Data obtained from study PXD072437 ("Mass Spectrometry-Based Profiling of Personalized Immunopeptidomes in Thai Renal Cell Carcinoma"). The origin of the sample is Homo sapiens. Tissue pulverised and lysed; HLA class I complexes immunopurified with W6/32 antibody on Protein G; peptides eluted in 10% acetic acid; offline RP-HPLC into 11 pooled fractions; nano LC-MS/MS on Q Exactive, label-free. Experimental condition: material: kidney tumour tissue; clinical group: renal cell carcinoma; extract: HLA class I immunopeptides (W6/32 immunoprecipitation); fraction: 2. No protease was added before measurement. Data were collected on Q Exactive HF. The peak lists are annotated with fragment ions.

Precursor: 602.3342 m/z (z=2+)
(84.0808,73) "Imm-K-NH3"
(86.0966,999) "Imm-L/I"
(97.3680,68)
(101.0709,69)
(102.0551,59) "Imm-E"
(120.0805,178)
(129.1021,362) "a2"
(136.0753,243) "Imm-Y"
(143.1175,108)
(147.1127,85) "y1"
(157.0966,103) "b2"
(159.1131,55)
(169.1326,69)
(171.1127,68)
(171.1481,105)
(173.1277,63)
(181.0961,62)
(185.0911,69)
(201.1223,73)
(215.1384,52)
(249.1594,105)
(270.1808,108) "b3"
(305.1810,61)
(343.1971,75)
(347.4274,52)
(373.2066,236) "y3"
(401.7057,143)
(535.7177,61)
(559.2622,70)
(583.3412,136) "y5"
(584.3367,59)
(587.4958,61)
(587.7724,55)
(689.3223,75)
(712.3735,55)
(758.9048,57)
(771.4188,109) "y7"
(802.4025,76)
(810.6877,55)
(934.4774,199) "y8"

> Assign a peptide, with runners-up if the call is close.
1) GVIYSTPLPEK (very high)

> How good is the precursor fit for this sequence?
The calculated value is m/z 602.3346, and the resulting error is -0.7 ppm.

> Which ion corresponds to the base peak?
The ion observed at m/z 86.0966 is Imm-L/I. It represents the immonium ion of leucine or isoleucine.

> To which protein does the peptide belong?
Krueppel-like factor 3 (KLF3, P57682), residues 35 to 45.

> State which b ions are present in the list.
b2 and b3.